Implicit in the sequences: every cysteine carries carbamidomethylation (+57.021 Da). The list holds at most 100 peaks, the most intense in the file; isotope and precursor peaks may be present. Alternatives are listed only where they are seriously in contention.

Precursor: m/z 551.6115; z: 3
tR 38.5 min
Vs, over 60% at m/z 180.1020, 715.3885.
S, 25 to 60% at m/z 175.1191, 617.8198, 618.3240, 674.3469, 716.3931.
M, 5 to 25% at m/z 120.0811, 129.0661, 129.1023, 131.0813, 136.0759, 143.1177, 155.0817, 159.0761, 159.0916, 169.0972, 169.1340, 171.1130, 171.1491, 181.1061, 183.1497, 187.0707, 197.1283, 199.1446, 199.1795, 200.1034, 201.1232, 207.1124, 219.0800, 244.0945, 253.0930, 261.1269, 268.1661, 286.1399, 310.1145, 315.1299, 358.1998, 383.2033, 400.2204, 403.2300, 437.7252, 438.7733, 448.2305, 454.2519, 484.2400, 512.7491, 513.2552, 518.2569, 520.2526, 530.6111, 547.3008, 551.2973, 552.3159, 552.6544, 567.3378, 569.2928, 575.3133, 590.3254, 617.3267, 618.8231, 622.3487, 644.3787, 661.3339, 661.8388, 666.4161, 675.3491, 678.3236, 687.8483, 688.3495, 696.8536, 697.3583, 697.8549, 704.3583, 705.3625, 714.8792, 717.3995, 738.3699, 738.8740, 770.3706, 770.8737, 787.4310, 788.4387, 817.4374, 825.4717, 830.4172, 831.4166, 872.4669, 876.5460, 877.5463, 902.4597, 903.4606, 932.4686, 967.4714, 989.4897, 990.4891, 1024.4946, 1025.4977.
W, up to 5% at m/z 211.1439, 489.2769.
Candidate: LM[+15.9949]ASPLGHDPAVWSR 0.99
Modified residues: oxidation on M2
Molecular formula: C73H113N21O21S
Monoisotopic mass: 1651.8141 Da
Bond coverage: 12 of 14
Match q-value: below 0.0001
Observed mass: 1651.813 Da
Ion assignments:
| m/z | ion |
|---|---|
| 175.1191 | y1 |
| 448.2305 | y3 |
| 547.3008 | y4 |
| 715.3885 | y6 |
| 358.1998 | y6 2+ |
| 830.4172 | y7 |
| 967.4714 | y8 |
| 484.2400 | y8 2+ |
| 1024.4946 | y9 |
| 512.7491 | y9 2+ |
| 569.2928 | y10 2+ |
| 617.8198 | y11 2+ |
| 661.3339 | y12 2+ |
| 696.8536 | y13 2+ |
| 770.3706 | y14 2+ |
| 261.1269 | b2 |
| 687.8483 | y13-H2O 2+ |
| 738.3699 | y14-CH4SO 2+ |
| 197.1283 | b2-CH4SO |
| 268.1661 | b3-CH4SO |
| 310.1145 | GHD internal |
| 520.2526 | PLGHD internal |
| 159.0916 | W immonium |
| 513.2552 | y9 2+ isotope |
| 618.3240 | y11 2+ isotope |
| 618.8231 | y11 2+ 2nd isotope |
| 661.8388 | y12 2+ isotope |
| 688.3495 | y13-H2O 2+ isotope |
| 697.3583 | y13 2+ isotope |
| 697.8549 | y13 2+ 2nd isotope |
| 716.3931 | y6 isotope |
| 717.3995 | y6 2nd isotope |
| 738.8740 | y14-CH4SO 2+ isotope |
| 770.8737 | y14 2+ isotope |
| 831.4166 | y7 isotope |
| 1025.4977 | y9 isotope |

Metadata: The sample originates from Frankia alni ACN14a. The sample: strain: ACN14a. Protein cleavage by trypsin. Instrument | Q Exactive.